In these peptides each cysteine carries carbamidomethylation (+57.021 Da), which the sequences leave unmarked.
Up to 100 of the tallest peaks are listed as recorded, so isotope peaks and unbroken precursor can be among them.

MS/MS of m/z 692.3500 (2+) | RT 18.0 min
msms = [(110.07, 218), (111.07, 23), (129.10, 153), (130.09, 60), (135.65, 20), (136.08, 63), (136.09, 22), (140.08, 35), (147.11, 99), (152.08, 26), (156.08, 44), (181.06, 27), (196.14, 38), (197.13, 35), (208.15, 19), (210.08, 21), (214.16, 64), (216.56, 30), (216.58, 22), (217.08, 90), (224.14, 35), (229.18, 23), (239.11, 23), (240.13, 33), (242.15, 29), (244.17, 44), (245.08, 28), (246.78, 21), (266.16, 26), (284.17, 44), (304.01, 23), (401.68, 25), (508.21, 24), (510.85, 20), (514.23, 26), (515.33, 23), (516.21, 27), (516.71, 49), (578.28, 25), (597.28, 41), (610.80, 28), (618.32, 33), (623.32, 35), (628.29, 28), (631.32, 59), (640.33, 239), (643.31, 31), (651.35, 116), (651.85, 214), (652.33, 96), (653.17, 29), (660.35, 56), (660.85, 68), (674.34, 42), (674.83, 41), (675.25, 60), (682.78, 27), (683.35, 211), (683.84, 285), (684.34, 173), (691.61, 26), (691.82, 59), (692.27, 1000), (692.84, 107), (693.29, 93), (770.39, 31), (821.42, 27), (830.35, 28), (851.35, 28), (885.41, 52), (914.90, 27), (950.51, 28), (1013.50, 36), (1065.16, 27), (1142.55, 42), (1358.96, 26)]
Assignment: QLEKDFNSM[Oxidation]KK - 0.99
Mods: oxidation on M9
Chemical formula: C59H98N16O20S
Matched intensity: 25%
Backbone bonds with an ion: 6 of 10
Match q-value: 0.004
From protein: Large ribosomal subunit protein uL3 (Rpl3, P27659)
Location: 145-155
Ions assigned: 129.10 is y1-18, 130.09 is y1-17, 147.11 is y1, 214.16 is a2, 224.14 is b2-18, 242.15 is b2, 597.28 is b5-17, 623.32 is y5, 660.35 is precursor-64^2+, 660.85 is precursor-64^2+ isotope, 683.35 is precursor-18^2+, 683.84 is precursor-17^2+, 770.39 is y6, 821.42 is y7-64, 885.41 is y7, 1013.50 is y8, 1142.55 is y9

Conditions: Material from Mus musculus was analysed. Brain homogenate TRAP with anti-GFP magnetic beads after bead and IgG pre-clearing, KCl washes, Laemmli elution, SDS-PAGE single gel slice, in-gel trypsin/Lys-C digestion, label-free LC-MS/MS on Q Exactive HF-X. Digest: trypsin. Fragmentation technique: HCD.